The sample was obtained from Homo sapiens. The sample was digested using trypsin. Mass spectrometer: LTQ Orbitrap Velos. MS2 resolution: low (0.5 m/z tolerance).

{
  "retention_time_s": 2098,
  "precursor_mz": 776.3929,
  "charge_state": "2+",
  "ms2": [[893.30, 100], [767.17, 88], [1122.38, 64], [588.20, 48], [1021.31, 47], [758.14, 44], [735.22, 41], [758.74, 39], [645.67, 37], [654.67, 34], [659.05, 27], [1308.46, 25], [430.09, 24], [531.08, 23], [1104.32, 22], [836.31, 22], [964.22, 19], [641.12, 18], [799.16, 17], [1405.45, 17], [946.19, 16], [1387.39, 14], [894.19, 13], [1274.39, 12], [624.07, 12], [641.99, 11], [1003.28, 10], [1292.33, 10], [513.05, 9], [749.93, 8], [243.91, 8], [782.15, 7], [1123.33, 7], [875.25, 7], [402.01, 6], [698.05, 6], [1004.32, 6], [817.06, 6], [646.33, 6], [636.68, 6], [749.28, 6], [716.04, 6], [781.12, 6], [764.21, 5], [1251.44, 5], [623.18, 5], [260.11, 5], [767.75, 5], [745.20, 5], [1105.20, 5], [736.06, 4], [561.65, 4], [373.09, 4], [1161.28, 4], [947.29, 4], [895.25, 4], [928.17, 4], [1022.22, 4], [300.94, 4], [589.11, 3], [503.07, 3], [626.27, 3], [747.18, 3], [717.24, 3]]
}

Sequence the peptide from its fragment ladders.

The precursor ion (m/z 776.3929, charge 2+) has a neutral mass of 1550.771 Da.

Reading from the C-terminal end, the y series starts at water plus a proton (19.018):
y2 260.11: +241.09 = a gap that could be K/Q + L/I
y3 373.09: +112.98 = L/I
y4 430.09: +57.00 = G
y6 588.20: +158.11 = a gap that could be A + S, or G + T
y7 735.22: +147.02 = F
y8 836.31: +101.09 = T
y9 893.30: +56.99 = G
y10 1021.31: +128.01 = K/Q
y11 1122.38: +101.07 = T
y12 1251.44: +129.06 = E
y13 1308.46: +57.02 = G
Whole peptide (MH+) minus the last y ion: 243.32 = a gap that could be D + K/Q, or E + N, or G + W, or R + S

b series, reading in from the N-terminus, initial value a proton (1.007):
b2 243.91: +242.90 = a gap that could be D + K/Q, or E + N, or G + W, or R + S
b3 300.94: +57.03 = G
b? 659.05: +358.11 = a gap of unknown composition
b? 716.04: +56.99 = G
b? 817.06: +101.02 = T
b? 964.22: +147.16 = F
b? 1292.33: +328.11 = a gap of unknown composition
b? 1405.45: +113.12 = L/I
From: last b ion; to: whole peptide (MH+ - H2O); difference: 128.32 = K/Q

Reading, N- to C-terminus: <gap 242.90>GET(K/Q)GTF<gap 158.11>GLL(K/Q) (unresolved stretches are given as masses). Any L could be I.

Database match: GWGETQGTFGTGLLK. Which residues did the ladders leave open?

- GW: calculated 243.101, observed 242.90
- GT: calculated 158.069, observed 158.11
Calculated mass 1550.773 Da; observed 1550.771 Da.

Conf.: 99%
Annotation:
y9 893.30
precursor-H2O 2+ 767.17
y11 1122.38
y6 588.20
y10 1021.31
y7 735.22
y13-H2O 2+ 645.67
y13 2+ 654.67
b6 659.05
y13 1308.46
y4 430.09
b5 or y5 531.08
b11-H2O 1104.32
y8 836.31
b9 964.22
b6-H2O 641.12
b8-H2O 799.16
b14 1405.45
b9-H2O 946.19
b14-H2O 1387.39
y9 isotope 894.19
b13-H2O 1274.39
b10-H2O or y10-H2O 1003.28
b13 1292.33
b5-H2O 513.05
b2 243.91
y11 isotope 1123.33
y9-H2O 875.25
a4 402.01
b7-H2O 698.05
b8 817.06
b7 716.04
y12 1251.44
y2 260.11
y7 isotope 736.06
y11 2+ 561.65
y3 373.09
b12-H2O 1161.28
y10 isotope 1022.22
b3 300.94
y6 isotope 589.11
a5 503.07
y12 2+ 626.27